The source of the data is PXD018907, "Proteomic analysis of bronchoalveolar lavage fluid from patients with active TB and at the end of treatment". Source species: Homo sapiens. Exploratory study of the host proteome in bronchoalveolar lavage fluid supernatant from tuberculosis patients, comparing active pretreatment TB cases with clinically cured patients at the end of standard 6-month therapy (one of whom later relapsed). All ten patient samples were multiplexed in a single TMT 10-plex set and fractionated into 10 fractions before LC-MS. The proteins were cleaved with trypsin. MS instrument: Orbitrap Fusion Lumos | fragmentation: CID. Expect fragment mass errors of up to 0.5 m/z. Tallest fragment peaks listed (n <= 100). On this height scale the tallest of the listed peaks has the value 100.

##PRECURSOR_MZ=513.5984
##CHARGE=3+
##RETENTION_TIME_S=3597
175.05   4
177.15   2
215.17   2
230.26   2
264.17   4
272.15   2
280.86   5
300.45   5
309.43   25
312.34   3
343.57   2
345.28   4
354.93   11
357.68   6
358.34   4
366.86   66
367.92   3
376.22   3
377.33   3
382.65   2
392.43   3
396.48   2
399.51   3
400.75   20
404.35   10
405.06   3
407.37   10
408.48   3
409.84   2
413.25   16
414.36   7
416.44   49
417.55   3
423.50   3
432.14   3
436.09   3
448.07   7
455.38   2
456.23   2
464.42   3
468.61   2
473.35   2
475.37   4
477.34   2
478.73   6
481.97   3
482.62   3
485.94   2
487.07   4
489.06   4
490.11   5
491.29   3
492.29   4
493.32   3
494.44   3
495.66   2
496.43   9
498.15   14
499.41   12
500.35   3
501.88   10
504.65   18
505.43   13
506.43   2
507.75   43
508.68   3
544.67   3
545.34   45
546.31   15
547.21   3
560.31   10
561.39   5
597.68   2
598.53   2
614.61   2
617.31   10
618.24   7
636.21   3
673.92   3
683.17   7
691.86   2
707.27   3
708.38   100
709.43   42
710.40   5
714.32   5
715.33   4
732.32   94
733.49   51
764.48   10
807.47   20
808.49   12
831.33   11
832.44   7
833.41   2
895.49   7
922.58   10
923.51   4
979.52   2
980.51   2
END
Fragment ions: {"y1 +R": 175.05, "y3 +TH": 413.25, "y4 +F": 560.31, "y5 +G": 617.31, "y5^2": 309.43, "y6 +N(+0.98)": 732.32, "y6^2": 366.86, "y7 +V": 831.33, "y7^2": 416.44, "y8^2 +Y": 498.15, "b1 +(+229.16)-D": 345.28, "b2 +S": 432.14, "b3 +L": 545.34, "b4 +Y": 708.38, "b4^2": 354.93, "b5 +V": 807.47, "b5^2": 404.35, "b6 +N(+0.98)": 922.58, "b7 +G": 979.52, "y7-H2O^2": 407.37, "precursor-H2O^3": 507.75, "b3 13C": 546.31, "y4 13C": 561.39, "b4 13C": 709.43, "y6 13C": 733.49, "b5 13C": 808.49, "y7 13C": 832.44, "b6 13C": 923.51}
Proposed sequence: (+229.16)-DSLYVN(+0.98)GFTHR - confident
Modifications: a TMT 6/10/11-plex tag on the N-terminus and deamidation on N6
Elemental formula: C66[13C]4H104N17[15N]O21
Calculated monoisotopic mass: 1537.7728 Da
Bonds covered: 9 of 10
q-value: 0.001
Protein: Mucin-16 (MUC16, Q8WXI7)
Observed mass: 1537.773 Da
Order taken from the database: T9-H10